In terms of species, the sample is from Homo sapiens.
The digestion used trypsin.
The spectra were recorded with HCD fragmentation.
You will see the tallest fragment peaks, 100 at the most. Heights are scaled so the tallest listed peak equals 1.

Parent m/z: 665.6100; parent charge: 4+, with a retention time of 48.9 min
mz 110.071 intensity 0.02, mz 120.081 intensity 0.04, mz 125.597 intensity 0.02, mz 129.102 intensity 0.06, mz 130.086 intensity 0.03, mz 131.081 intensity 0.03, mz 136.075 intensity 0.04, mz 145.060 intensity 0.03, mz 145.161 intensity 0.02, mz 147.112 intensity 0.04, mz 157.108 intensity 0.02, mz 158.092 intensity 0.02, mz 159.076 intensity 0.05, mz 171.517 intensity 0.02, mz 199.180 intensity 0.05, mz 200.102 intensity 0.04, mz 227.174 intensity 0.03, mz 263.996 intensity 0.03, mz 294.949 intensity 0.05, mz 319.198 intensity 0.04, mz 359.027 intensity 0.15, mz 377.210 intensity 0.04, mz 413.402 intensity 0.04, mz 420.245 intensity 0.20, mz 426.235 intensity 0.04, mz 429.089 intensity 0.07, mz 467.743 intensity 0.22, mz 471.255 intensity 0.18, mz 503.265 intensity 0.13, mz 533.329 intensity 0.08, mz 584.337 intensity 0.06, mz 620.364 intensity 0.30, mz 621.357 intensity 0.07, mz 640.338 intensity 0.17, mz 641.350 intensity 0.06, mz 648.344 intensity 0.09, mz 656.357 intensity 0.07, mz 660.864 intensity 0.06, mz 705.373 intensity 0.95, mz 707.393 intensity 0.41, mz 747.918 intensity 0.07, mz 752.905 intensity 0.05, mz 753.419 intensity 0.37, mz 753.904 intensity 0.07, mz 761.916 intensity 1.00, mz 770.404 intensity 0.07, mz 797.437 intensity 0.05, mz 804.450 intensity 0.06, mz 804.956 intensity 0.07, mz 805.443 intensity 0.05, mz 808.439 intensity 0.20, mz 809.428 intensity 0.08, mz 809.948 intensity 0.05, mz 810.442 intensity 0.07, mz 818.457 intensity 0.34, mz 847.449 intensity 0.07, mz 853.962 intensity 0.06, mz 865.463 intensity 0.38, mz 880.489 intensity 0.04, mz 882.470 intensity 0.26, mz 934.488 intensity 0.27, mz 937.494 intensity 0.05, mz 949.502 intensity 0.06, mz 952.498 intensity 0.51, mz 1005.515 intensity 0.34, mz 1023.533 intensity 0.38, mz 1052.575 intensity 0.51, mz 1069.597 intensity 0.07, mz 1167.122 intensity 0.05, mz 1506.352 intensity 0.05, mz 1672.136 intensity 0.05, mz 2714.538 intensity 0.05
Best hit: RPLESGIEGLKDNLLASGTSSLTATK with an M+1 precursor - 90%
Formula: C113H196N32O41; Monoisotopic mass: 2657.4236 Da; From protein: Transcription initiation factor TFIID subunit 4B (TAF4B, Q92750); Residues: 800-825; Taxon: Homo sapiens; Precursor neutral mass: 2658.411 Da (M+1 peak); Order not shown by the fragments: R1-G6, G9-L10, K11-D12, A24-T25
Explained peaks: 147.112 (y1), 319.198 (y3), 420.245 (y4), 533.329 (y5), 620.364 (y6), 707.393 (y7), 808.439 (y8), 865.463 (y9), 952.498 (y10), 1023.533 (y11), 640.338 (b6), 753.419 (b7), 882.470 (b8), 1052.575 (b10), 648.344 (b12++), 705.373 (b13++), 761.916 (b14++), 818.457 (b15++), 129.102 (y1-H2O), 130.086 (y1-NH3), 847.449 (y9-H2O), 934.488 (y10-H2O), 467.743 (y10-H2O++), 1005.515 (y11-H2O), 503.265 (y11-H2O++), 752.905 (b14-H2O++), 809.948 (b15-NH3++), 660.864 (parent-H2O++++), 131.081 (AS-CO internal), 145.060 (SG internal), 159.076 (AS internal), 199.180 (LL-CO internal), 227.174 (LL internal), 471.255 (LKDN internal)